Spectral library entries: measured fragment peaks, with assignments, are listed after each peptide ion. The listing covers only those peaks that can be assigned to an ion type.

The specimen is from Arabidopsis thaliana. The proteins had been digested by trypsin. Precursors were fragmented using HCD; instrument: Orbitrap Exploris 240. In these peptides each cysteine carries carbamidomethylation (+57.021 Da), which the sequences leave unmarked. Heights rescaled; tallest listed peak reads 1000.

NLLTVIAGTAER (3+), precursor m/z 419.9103
129.0662 | 439 <int(AG)>
175.1198 | 1000 <y1>
197.1293 | 225 <int(LT-H2O)>
200.1400 | 949 <a2>
215.1394 | 197 <int(LT)>
228.1359 | 348 <b2>
238.6272 | 124 <y4++>
258.1331 | 138 <y5-H2O++>
304.1641 | 145 <y2>
341.2178 | 272 <b3>
375.2009 | 341 <y3>
424.2572 | 417 <b4-H2O>
442.2668 | 116 <b4>
476.2503 | 230 <y4>
515.2610 | 234 <y5-H2O>
523.3262 | 313 <b5-H2O>
533.2668 | 891 <y5>
586.2905 | 246 <y6-H2O>
604.3076 | 954 <y6>
717.3884 | 173 <y7>
Reliability: very strong, 99%

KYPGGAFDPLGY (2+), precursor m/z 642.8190
120.0812 | 881 <Imm-F>
136.0761 | 1000 <Imm-Y>
182.0811 | 638 <y1>
239.1038 | 571 <y2>
283.1396 | 143 <int(PGGA)>
292.1658 | 140 <b2>
449.2381 | 137 <y4>
545.2349 | 683 <int(PGGAFD)>
574.2894 | 123 <b6>
721.3614 | 120 <b7>
836.4009 | 748 <b8>
933.4490 | 143 <b9>
1046.5249 | 284 <b10>
Reliability: very strong, 99%

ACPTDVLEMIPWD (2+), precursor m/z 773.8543
159.0925 | 307 <Imm-W>
204.0813 | 45 <a2>
232.0764 | 84 <b2>
314.1362 | 151 <int(PTD)>
320.1252 | 291 <y2>
374.1772 | 66 <int(LEM)>
413.2032 | 110 <int(PTDV)>
417.1778 | 1000 <y3>
526.2863 | 76 <int(PTDVL)>
530.2629 | 50 <y4>
644.2740 | 88 <b6>
655.3304 | 104 <int(PTDVLE)>
886.4041 | 117 <b8>
1017.4457 | 53 <b9>
Reliability: very strong, 99%